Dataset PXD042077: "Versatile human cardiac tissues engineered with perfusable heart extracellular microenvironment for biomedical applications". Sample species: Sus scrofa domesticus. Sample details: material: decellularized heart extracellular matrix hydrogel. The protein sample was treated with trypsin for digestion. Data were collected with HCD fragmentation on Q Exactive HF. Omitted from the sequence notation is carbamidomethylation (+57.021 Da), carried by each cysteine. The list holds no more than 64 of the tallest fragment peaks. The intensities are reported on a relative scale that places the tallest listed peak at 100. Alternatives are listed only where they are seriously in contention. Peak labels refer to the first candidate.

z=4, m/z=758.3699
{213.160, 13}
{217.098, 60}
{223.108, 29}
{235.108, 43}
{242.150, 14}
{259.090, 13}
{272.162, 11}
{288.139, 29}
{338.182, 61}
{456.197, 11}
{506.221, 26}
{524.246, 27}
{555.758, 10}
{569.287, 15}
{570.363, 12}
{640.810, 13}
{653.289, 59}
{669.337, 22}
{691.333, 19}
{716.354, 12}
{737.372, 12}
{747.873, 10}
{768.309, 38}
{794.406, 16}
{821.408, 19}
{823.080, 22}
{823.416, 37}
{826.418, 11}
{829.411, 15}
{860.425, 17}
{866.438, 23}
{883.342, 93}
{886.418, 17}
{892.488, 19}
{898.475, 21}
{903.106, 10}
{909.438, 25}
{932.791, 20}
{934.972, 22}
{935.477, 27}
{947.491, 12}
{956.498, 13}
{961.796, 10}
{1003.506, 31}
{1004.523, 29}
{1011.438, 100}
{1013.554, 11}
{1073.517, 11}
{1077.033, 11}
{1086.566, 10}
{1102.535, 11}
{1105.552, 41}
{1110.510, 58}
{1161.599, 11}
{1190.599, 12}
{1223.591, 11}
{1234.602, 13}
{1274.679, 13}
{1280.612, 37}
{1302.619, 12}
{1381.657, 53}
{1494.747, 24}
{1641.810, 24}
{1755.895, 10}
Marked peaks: y2 +YR = 338.182, y4 +GE = 524.246, y5 +E = 653.289, y6 +D = 768.309, y7 +D = 883.342, y8 +K = 1011.438, y8++ = 506.221, y9 +V = 1110.510, y9++ = 555.758, y10 +L = 1223.591, y11 +G = 1280.612, y11++ = 640.810, y12 +T = 1381.657, y12++ = 691.333, y13 +I = 1494.747, y13++ = 747.873, y14 +F = 1641.810, y14++ = 821.408, y16++ +NL = 934.972, y17++ +H = 1003.506, y17+++ = 669.337, y18++ +F = 1077.033, y19++ +G = 1105.552, y19+++ = 737.372, y21++ +GI = 1190.599, y22+++ +S = 823.080, y25+++ +AEE = 932.791, y26+++ +S = 961.796, b2 +FS = 235.108, b2-H2O = 217.098, internal-LV = 213.160, internal-EE = 259.090, internal-ITG = 272.162, internal-GFHN = 456.197, y22+++ iso1 = 823.416, y16++ iso1 = 935.477
Likeliest peptide: FSAEESGIGFHNLFITGLVKDDEGEYR (0.99)
Chemical formula: C136H200N34O45; Error: +3.2 ppm; Share of listed intensity explained: 71%; Cleavages seen: 20 of 26; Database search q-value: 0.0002; Order not shown by the fragments: A3-E5, G7-I8, N12-L13, G24-E25, Y26-R27